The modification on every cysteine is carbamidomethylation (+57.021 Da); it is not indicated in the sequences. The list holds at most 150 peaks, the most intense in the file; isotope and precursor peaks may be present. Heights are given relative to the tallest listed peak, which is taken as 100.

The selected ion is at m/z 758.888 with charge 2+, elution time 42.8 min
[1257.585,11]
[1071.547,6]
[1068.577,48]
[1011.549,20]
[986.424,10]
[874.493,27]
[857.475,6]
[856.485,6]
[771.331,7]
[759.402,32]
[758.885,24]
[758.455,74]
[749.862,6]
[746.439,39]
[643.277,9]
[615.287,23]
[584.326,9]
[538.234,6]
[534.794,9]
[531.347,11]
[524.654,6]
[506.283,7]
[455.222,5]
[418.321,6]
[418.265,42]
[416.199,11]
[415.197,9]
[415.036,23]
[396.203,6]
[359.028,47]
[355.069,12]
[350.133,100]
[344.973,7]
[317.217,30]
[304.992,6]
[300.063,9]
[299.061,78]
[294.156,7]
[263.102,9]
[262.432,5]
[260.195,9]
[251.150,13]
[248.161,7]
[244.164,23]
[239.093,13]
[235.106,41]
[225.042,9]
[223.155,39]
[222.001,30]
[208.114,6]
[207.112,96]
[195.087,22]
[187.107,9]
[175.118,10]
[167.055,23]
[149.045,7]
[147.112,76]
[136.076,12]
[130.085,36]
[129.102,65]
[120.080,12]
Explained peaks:
y_1 +K 147.112
y_2 +I 260.195
y_3 +G 317.217
y_4 +T 418.265
y_5 +I 531.347
y_7 +SQ 746.439
y_8 +Q 874.493
y_9 +H 1011.549
y_9²⁺ 506.283
y_10 +G 1068.577
y_10²⁺ 534.794
y_11²⁺ +V 584.326
b_2 +SF 235.106
b_3 +D 350.133
b_6 +VGH 643.277
b_7 +Q 771.331
b_9 +SQ 986.424
b_12 +ITG 1257.585
y_1-H2O 129.102
y_1-NH3 130.085
y_8-H2O 856.485
y_8-NH3 857.475
a_2 207.112
a_6 615.287
prec²⁺ 758.885
int. GH 195.087
int. FD 263.102
int. VGH 294.156
imm F 120.080
a_2+i 208.114
Candidate: SFDVGHQSQITGIK 99%
Formula: C66H105N19O22
Calculated monoisotopic mass: 1515.7682 Da
Taxon: Mus musculus

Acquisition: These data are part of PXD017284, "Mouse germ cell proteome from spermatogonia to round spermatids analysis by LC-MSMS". Biological source: Mus musculus. Sample conditions: material: male germ cells; fraction: fraction 3. Proteins were subjected to digestion with trypsin. The measurements used Q Exactive HF as the mass spectrometer and HCD for fragmentation.